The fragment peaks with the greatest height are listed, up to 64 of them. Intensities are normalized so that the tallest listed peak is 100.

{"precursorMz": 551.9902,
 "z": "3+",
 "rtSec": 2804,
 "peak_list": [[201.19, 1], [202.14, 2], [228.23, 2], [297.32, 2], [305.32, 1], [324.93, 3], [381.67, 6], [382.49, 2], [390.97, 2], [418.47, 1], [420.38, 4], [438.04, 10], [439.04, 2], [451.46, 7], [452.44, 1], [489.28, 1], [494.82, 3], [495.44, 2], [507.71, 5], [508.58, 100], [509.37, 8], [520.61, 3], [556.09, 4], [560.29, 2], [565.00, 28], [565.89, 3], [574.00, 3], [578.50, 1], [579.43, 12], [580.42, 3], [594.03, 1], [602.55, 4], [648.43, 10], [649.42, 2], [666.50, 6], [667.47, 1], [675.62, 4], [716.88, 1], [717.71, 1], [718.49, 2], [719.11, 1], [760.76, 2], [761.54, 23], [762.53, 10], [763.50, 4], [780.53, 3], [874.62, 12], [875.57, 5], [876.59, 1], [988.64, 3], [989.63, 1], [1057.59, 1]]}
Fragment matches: 451.46 [y1]; 508.58 [y2]; 579.43 [y3]; 666.50 [y4]; 780.53 [y5]; 390.97 [y5++]; 420.38 [b1]; 648.43 [b3]; 761.54 [b4]; 874.62 [b5]; 438.04 [b5++]; 988.64 [b6]; 574.00 [b8++]; 602.55 [b9++]; 565.00 [b8-H2O++]; 452.44 [y1 isotope]; 580.42 [y3 isotope]; 667.47 [y4 isotope]; 762.53 [b4 isotope]; 989.63 [b6 isotope]
Possible sequences:
  [+304.2054]-DIDILNSAGK[+304.2054] - 0.99
Mods: an iTRAQ 8-plex tag on the N-terminus and an iTRAQ 8-plex tag on K10; Formula: C58[13C]14H124N18[15N]2O23; Calculated mass: 1652.9559 Da; Precursor error: -4.3 ppm; Intensity explained: 76%; Backbone bonds with an ion: 8 of 9; Protein match: SWI/SNF related, matrix associated, actin dependent regulator of chromatin, subfamily a, member 5 (Smarca5, A0A8I5ZQQ5); Precursor neutral mass: 1652.949 Da

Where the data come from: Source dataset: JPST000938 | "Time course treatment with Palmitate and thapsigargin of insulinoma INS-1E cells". Sample organism: Rattus rattus. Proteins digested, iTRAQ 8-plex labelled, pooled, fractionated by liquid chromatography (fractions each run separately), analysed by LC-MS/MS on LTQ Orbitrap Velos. Recorded for this sample: material: INS-1E insulinoma cells; strain: INS-1E. The protein sample was treated with trypsin for digestion. Acquired on LTQ Orbitrap Velos with CID. Fragment tolerance: 0.5 m/z.